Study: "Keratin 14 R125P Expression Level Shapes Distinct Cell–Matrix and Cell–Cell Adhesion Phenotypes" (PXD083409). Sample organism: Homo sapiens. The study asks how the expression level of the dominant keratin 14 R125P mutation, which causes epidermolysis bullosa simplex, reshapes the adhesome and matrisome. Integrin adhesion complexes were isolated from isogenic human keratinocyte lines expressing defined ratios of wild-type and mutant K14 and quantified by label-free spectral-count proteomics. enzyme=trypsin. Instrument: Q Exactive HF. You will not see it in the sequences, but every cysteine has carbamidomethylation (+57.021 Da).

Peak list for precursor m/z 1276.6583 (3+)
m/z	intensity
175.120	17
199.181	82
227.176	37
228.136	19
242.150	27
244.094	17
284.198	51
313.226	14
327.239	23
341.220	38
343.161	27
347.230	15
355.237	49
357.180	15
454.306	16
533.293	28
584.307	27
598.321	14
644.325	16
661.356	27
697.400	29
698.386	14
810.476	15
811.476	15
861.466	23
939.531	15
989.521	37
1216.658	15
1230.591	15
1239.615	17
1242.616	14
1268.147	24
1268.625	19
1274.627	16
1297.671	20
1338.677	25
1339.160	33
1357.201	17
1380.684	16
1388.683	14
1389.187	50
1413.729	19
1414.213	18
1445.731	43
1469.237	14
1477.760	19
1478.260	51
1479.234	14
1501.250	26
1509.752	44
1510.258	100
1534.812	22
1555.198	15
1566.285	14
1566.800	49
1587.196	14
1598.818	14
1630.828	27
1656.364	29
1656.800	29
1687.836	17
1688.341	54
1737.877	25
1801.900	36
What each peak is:
347.230  y3
533.293  y5
661.356  y6
861.466  y8
989.521  y9
1216.658  y12
1274.627  y23 2+
1389.187  y25 2+
1445.731  y26 2+
1509.752  y27 2+
1566.285  y28 2+
1687.836  y30 2+
227.176  b2
284.198  b3
355.237  b4
454.306  b5
697.400  b7
810.476  b8
644.325  y6-NH3
1230.591  y22-NH3 2+
1242.616  y23-CH4SO 2+
1501.250  y27-NH3 2+
199.181  a2
327.239  a4
228.136  int GAV
242.150  int IGA
341.220  int IGAV
343.161  int VDQ
357.180  int DQI
811.476  b8 isotope
1510.258  y27 2+ isotope
1566.800  y28 2+ isotope
1688.341  y30 2+ isotope
Top candidate: IIGAVDQIQLTQAQLEERQ[Deamidated]AEM[Oxidation]EGAVQSIQGELSK, probability 40%; IIGAVDQIQLTQAQ[Deamidated]LEERQAEM[Oxidation]EGAVQSIQGELSK, probability 30%; IIGAVDQIQ[Deamidated]LTQAQLEERQAEM[Oxidation]EGAVQSIQGELSK, probability 5%
These differ only in where the modification sits.
Observed mass: 3826.953 Da